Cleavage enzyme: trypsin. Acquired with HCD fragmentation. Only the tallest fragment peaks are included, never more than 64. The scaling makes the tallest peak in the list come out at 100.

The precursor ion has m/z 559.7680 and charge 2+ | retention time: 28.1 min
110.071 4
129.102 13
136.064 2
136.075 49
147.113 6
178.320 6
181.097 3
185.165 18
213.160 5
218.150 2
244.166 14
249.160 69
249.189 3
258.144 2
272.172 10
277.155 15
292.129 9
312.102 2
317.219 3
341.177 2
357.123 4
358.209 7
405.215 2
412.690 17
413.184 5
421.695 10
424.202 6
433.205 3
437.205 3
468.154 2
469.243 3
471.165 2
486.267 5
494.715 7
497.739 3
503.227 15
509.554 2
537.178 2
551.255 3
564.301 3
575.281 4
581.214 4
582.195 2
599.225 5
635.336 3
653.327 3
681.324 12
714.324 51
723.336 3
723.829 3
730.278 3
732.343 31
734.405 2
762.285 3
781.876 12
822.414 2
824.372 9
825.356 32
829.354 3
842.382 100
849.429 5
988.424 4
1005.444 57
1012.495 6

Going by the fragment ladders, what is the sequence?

The 2+ precursor at m/z 559.7680 corresponds to a neutral mass of 1117.521 Da.

y ladder (C-terminus first), start = water + proton (19.018):
y1 147.113: +128.095 = K
y2 244.166: +97.053 = P
y3 358.209: +114.043 = N
y4 486.267: +128.058 = Q
y5 714.324: +228.057 = C(+125.05)
y6 842.382: +128.058 = Q
y7 1005.444: +163.062 = Y
Difference between MH+ and the last y ion: 113.08 = L/I

b series, reading in from the N-terminus, initial value a proton (1.007):
b2 277.155: +276.148 = a gap (could be L/I + Y, in either order)
b3 405.215: +128.060 = Q

It matches IYQC(+125.05)QNPK, which is 1117.523 Da by calculation. The mass differences alone cannot distinguish L from I.

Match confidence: 99%
Explained peaks: 147.11 y1 +K | 244.17 y2 +P | 358.21 y3 +N | 486.27 y4 +Q | 714.32 y5 +C(+125.05) | 842.38 y6 +Q | 421.70 y6++ | 1005.44 y7 +Y | 503.23 y7++ | 277.16 b2 +IY | 405.22 b3 +Q | 129.10 y1-H2O | 469.24 y4-NH3 | 825.36 y6-NH3 | 413.18 y6-NH3++ | 988.42 y7-NH3 | 494.72 y7-NH3++ | 249.16 a2 | 551.26 parent-NH3++ | 292.13 int YQ | 357.12 int QC(+125.05) | 471.17 int C(+125.05)QN | 599.23 int QC(+125.05)QN | 136.08 imm Y